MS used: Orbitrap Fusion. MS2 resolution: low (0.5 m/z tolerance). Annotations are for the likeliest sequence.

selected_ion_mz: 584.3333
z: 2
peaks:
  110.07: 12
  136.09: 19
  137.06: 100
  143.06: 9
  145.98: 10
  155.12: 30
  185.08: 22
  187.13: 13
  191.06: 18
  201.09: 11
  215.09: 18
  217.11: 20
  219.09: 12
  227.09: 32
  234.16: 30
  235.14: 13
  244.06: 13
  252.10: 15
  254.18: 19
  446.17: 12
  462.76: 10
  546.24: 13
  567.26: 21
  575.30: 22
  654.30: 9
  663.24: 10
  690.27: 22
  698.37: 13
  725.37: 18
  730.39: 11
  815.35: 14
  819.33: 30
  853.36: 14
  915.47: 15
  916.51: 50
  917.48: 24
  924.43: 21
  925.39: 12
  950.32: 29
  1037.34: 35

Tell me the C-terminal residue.
Lysine (K)

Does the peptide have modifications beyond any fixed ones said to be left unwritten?
Yes. The peptide carries the following: a heavy SILAC label on K2 and a heavy SILAC label on K10.

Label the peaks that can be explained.
mz,ion
137.06,y1-H2O
916.51,y8
155.12,y1
234.16,b2-H2O
917.48,y8 iso1
575.30,prec-H2O²⁺
567.26,y5
136.09,imm. Y
254.18,y2
252.10,b2
815.35,b7
730.39,y6

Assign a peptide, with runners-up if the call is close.
DK(+8.01)GEYTLVVK(+8.01), 99%

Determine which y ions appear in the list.
y1, y2, y5, y6 and y8.